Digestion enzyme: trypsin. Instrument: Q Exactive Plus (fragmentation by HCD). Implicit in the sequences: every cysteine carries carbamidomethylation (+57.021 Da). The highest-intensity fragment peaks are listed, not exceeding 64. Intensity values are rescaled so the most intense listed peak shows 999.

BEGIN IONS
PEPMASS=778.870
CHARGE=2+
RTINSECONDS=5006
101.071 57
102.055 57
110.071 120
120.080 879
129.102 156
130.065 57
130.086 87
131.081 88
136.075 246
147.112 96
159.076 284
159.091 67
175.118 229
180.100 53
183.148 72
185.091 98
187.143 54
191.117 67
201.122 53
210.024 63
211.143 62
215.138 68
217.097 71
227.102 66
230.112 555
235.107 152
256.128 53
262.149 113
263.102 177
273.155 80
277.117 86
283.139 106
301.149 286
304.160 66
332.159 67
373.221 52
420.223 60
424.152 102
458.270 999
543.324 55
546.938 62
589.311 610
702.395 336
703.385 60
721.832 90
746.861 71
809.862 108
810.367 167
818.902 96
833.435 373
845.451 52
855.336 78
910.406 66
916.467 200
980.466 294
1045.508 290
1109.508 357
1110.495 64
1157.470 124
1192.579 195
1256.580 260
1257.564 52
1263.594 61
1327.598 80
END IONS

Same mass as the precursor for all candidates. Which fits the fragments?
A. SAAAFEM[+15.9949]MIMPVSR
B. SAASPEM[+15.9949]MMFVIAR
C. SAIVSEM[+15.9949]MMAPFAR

The answer is SAAAFEM[+15.9949]MIMPVSR, option A. Tally of matched b and y ions: 13 for A, 4 for B and 3 for C.

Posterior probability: 0.98
Fragment ions: 175.118 y1, 262.149 y2, 458.270 y4, 589.311 y5, 702.395 y6, 833.435 y7, 980.466 y8, 1109.508 y9, 1256.580 y10, 159.076 b2, 230.112 b3, 301.149 b4, 855.336 b8, 916.467 y8-64, 1045.508 y9-64, 1192.579 y10-64, 283.139 b4-18, 131.081 a2, 273.155 a4, 746.861 parent-64^2+, 277.117 int(FE), 424.152 int(FEM[+15.9949]), 102.055 immonium E, 120.080 immonium F